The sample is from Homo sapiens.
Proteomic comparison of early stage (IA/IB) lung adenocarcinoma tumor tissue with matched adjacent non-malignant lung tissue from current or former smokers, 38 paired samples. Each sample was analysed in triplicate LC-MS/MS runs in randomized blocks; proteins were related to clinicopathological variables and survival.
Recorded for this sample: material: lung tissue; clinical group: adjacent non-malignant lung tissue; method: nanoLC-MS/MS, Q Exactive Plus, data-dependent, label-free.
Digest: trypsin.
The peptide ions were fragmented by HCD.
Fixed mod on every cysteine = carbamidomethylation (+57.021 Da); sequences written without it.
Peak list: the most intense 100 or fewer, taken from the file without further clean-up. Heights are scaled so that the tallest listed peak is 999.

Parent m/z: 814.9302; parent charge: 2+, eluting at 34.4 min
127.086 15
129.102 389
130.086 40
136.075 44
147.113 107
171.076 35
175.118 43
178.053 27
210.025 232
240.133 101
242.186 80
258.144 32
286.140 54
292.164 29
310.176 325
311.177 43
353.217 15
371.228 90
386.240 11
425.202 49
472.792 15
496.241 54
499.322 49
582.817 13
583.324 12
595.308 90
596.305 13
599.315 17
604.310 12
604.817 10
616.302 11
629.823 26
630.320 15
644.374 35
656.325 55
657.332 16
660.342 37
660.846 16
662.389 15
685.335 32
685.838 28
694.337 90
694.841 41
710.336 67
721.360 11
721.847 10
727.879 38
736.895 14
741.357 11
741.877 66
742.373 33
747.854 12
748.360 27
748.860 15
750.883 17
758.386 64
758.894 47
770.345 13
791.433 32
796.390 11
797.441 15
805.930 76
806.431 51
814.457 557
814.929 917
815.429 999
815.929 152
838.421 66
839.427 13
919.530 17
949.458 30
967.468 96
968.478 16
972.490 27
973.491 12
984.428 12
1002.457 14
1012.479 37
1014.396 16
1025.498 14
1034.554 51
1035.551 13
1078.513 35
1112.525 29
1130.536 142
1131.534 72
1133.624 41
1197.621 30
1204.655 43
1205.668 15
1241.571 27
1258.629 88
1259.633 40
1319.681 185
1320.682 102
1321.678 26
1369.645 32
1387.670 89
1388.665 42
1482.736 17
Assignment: LKEKYEKDVADYK, probability 99%
Taxon: Homo sapiens
Measured neutral mass: 1627.846 Da
Order not shown by the fragments: none
Ions assigned: 815.429 precursor 2+ iso1, 814.929 precursor 2+, 129.102 y1-H2O, 310.176 y2, 1319.681 b11, 815.929 precursor 2+ iso2, 1130.536 y9, 147.113 y1, 1320.682 b11 iso1, 240.133 int KE-H2O, 967.468 y8, 694.337 y11 2+, 371.228 b3, 595.308 y5, 1387.670 y11, 1258.629 y10, 242.186 b2, 805.930 precursor-H2O 2+, 1131.534 y9 iso1, 710.336 y6, 838.421 y7, 741.877 b12 2+, 758.386 y12 2+, 496.241 y4, 286.140 int DVA, 806.431 precursor-H2O 2+ iso1, 1034.554 b8, 499.322 b4, 425.202 y3, 758.894 y12 2+ iso1, 136.075 imm. Y, 311.177 y2 iso1, 1204.655 b10, 1388.665 y11 iso1, 1133.624 b9, 694.841 y11 2+ iso1, 1259.633 y10 iso1, 130.086 y1-NH3, 660.342 b11 2+, 644.374 b5-H2O, 742.373 b12 2+ iso1, 685.335 y11-H2O 2+, 258.144 int KE, 791.433 b6, 1369.645 y11-H2O, 949.458 y8-H2O, 1112.525 y9-H2O, 292.164 y2-H2O, 685.838 y11-H2O 2+ iso1, 1321.678 b11 iso2, 629.823 y10 2+, 1482.736 b12, 919.530 b7, 968.478 y8 iso1, 660.846 b11 2+ iso1, 662.389 b5, 1205.668 b10 iso1, 630.320 y10 2+ iso1, 353.217 b3-H2O, 839.427 y7 iso1, 1035.551 b8 iso1, 386.240 int KEK